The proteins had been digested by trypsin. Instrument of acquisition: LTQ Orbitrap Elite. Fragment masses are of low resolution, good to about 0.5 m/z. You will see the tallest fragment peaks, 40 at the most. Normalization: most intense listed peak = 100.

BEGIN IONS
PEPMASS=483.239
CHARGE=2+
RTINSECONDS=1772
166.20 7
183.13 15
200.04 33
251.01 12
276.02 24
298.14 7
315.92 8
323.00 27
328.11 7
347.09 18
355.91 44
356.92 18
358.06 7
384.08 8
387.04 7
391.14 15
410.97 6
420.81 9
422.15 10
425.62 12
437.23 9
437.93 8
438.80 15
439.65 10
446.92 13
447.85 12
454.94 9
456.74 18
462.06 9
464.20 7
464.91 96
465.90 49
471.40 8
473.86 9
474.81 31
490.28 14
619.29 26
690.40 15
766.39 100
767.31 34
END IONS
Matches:
1. AQFEVDTR | secure, 99%
Modified residues: none
Formula: C41H64N12O15
Bonds covered: 5 of 7
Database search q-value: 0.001
Order not shown by the fragments: A1-Q2, T7-R8
Fragment annotation: y6 766.39; y6 isotope 767.31; b2 200.04; y5 619.29; y2 276.02; b3 347.09; y7-H2O++ 438.80; b2-NH3 183.13; y3 391.14; b6 690.40; y4 490.28